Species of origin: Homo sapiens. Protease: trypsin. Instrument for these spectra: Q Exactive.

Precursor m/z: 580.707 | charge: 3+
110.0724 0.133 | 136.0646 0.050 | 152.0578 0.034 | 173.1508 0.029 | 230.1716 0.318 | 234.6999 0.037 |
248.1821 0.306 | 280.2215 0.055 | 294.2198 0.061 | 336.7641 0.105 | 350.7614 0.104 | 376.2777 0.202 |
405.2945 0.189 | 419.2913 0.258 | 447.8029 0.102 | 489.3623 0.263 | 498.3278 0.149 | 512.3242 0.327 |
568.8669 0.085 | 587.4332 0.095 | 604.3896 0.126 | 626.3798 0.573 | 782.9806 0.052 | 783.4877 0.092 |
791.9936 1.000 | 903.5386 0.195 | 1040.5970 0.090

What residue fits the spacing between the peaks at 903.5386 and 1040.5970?
Gap 137.0584: histidine (H), residue mass 137.0589.

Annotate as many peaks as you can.
626.3798  b7++
512.3242  b5++
230.1716  tag ion
489.3623  y2
419.2913  b3++
376.2777  y1
903.5386  y6
110.0724  Imm-H
604.3896  y3
350.7614  b2++
447.8029  b4++
587.4332  b1
1040.5970  y7
568.8669  b6++
294.2198  b1++

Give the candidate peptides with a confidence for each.
1. (+229.16)-K(+229.16)IHGEIDIK(+229.16) (very strong, 99%)

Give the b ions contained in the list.
b1, b2, b3, b4, b5, b6 and b7.

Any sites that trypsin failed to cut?
1 found, after K1.